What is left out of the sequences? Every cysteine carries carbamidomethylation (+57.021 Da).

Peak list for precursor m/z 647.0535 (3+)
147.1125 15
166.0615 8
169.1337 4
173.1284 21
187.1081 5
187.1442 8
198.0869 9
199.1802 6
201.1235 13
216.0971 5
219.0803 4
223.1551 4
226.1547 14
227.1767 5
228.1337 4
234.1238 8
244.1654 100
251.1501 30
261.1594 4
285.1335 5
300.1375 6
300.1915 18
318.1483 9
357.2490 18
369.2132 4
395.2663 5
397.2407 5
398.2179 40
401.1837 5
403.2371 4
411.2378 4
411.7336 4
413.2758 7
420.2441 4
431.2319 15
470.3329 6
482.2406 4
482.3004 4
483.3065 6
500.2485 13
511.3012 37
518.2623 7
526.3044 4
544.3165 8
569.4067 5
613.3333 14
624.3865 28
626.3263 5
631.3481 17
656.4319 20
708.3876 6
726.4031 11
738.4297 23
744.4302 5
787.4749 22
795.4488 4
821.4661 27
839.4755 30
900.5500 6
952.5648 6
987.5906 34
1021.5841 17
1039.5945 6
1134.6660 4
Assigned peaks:
147.1125  y1 +K
244.1654  y2 +P
357.2490  y3 +I
470.3329  y4 +L
569.4067  y5 +V
656.4319  y6 +S
787.4749  y7 +M
900.5500  y8 +L
987.5906  y9 +S
251.1501  b2 +IH
398.2179  b3 +F
511.3012  b4 +I
624.3865  b5 +I
738.4297  b6 +N
839.4755  b7 +T
420.2441  b7 2+
952.5648  b8 +I
1039.5945  b9 +S
226.1547  y2-H2O
821.4661  b7-H2O
411.2378  b7-H2O 2+
1021.5841  b9-H2O
1134.6660  b10-H2O
726.4031  b13-H2O 2+
223.1551  a2
483.3065  a4
173.1284  IS-CO internal
187.1081  SV internal
198.0869  NT-H2O internal
199.1802  II-CO internal
201.1235  IS internal
216.0971  NT internal
219.0803  MS internal
227.1767  II internal
228.1337  IN internal
261.1594  FI internal
285.1335  HF internal
300.1375  MSV-H2O internal
300.1915  SVL internal
318.1483  MSV internal
413.2758  SVLI internal
431.2319  LMSV internal
Putative peptide: IHFIINTISLMSVLIPK
Assignment confidence: firm
Modifications: none
Chemical formula: C92H155N21O22S
Precursor error: +0.5 ppm
Backbone bonds with an ion: 15 of 16
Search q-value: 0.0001
Species: Taeniopygia guttata
Neutral mass: 1938.139 Da
Residues the ladder does not order: I1-H2

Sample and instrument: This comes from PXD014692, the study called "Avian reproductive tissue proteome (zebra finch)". The sample material stems from Taeniopygia guttata. Experimental condition: run type: fraction series; extract: RIPA buffer protein extract, SDS-PAGE in-gel tryptic digest. Enzymatic digestion was performed using trypsin. Instrument used: Q Exactive. Fragmentation used: HCD.